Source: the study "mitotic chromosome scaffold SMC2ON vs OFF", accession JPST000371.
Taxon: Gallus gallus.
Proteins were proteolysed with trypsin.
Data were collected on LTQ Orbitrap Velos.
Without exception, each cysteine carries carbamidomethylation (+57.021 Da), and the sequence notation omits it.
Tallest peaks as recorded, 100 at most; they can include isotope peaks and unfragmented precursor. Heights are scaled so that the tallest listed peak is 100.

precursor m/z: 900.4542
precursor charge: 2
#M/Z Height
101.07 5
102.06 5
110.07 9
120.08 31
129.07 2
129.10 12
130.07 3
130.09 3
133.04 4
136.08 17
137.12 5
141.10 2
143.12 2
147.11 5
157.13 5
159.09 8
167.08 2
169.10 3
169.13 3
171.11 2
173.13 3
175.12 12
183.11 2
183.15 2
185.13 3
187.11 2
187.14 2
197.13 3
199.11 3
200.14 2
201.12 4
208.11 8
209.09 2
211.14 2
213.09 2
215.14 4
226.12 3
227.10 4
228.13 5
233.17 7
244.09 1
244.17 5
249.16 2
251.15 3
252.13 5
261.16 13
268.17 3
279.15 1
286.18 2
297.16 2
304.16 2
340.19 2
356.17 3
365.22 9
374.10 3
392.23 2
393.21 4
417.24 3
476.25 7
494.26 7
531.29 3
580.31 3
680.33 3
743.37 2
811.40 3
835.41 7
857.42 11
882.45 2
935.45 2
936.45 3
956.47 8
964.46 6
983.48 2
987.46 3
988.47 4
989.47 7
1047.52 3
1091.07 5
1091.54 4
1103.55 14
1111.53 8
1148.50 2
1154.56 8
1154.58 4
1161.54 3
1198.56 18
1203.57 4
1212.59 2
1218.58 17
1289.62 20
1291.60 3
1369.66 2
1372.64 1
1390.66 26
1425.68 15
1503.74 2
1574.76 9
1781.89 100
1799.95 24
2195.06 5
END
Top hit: QPALTADFVNYYLER [firm]
Modifications: none; Elemental formula: C83H122N20O25; Error: +2.7 ppm; Explained intensity: 32%; Bond coverage: 12 of 14; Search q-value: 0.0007; Precursor neutral mass: 1798.894 Da; Residues whose order the peaks leave open: Q1-P2, F8-V9
Fragment annotation: 175.12 -> y(1), 304.16 -> y(2), 417.24 -> y(3), 580.31 -> y(4), 743.37 -> y(5), 857.42 -> y(6), 1103.55 -> y(8), 1218.58 -> y(9), 1289.62 -> y(10), 1390.66 -> y(11), 1503.74 -> y(12), 226.12 -> b(2), 297.16 -> b(3), 208.11 -> b(2)-H2O, 209.09 -> b(2)-NH3, 279.15 -> b(3)-H2O, 392.23 -> b(4)-H2O, 393.21 -> b(4)-NH3, 494.26 -> b(5)-NH3, 680.33 -> b(7)-NH3, 1203.57 -> b(11)-NH3, 101.07 -> a(1), 268.17 -> internal ALT-H2O, 286.18 -> internal ALT, 102.06 -> imm E, 120.08 -> imm F, 136.08 -> imm Y